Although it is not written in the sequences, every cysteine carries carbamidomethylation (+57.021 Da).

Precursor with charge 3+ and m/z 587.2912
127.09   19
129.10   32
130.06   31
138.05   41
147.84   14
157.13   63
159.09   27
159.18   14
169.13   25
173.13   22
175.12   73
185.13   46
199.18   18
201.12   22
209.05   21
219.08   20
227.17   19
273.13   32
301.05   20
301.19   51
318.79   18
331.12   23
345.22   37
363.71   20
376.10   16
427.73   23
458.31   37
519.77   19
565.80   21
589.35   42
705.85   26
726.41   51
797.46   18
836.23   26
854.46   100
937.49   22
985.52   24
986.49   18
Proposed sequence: IAM[Oxidation]QSDLMGAHMLGIR
Match probability: 0.85
Alternatives: IAMQSDLM[Oxidation]GAHMLGIR [0.10]
Chemical formula: C73H126N22O22S3 | Monoisotopic mass: 1758.8579 Da | Precursor mass error: -3.5 ppm | Matched intensity: 52% | Cleavages seen: 9 of 15 | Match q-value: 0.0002 | Taxon: Nitrospira moscoviensis | Stretches of unproven order: I1-A2, M3-L7, G14-I15
Annotation for the first candidate:
a2	157.13
y1	175.12
b2	185.13
int AM[Oxidation]	219.08
int QSD	331.12
y3	345.22
y6++	363.71
y8++	427.73
y4	458.31
y5	589.35
y13-H2O++	705.85
y6	726.41
y7	797.46
y8	854.46
y9	985.52

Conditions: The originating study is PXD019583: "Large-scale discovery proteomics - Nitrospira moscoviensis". The specimen is from Nitrospira moscoviensis. Sample conditions: run type: fraction series; strain: M-1; genome: NZ_CP011801.1; material: cells; medium: NOB mineral salts medium with nitrite; setting: membrane bioreactor, steady state; extract: soluble protein fraction, high pH reversed-phase fractionated; fraction: high pH fraction 7. For digestion, trypsin was used. Instrument for these spectra: Q Exactive.